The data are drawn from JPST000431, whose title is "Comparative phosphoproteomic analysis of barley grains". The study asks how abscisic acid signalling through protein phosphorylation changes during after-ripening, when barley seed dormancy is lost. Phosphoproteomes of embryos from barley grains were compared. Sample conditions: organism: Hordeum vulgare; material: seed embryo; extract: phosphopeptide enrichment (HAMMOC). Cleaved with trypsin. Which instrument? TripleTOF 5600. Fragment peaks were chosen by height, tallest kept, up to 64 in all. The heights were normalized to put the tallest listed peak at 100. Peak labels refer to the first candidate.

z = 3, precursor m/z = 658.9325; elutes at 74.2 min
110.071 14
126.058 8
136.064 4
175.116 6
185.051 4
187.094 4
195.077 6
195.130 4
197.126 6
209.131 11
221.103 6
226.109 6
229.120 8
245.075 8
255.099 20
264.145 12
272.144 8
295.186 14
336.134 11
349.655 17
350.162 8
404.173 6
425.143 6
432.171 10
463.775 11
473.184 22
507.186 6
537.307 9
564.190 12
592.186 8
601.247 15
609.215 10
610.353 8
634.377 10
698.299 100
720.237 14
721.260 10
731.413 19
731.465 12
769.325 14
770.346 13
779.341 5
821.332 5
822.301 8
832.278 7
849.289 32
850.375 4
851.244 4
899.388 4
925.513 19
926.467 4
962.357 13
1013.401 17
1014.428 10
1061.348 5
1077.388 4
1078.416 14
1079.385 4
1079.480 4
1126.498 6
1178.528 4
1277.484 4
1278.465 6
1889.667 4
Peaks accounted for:
110.071 → H immonium
175.116 → y1
349.655 → y5 2+
404.173 → a3
425.143 → b6 2+
432.171 → b3
473.184 → b7-NH3 2+
592.186 → b4
601.247 → y4
698.299 → y5
720.237 → b5
769.325 → y6
832.278 → b6-NH3
849.289 → b6
962.357 → b7
1013.401 → y8
1077.388 → b8
1126.498 → y9
1277.484 → b10
Sequences that fit: {"DRC[Carbamidomethyl]C[Carbamidomethyl]QELDEAPQ[Deamidated]HC[Carbamidomethyl]R": 0.75, "DRC[Carbamidomethyl]C[Carbamidomethyl]QELDEAPQHC[Carbamidomethyl]R[Deamidated]": 0.10}
The doubt is over which residue is modified.
Measured neutral mass: 1973.776 Da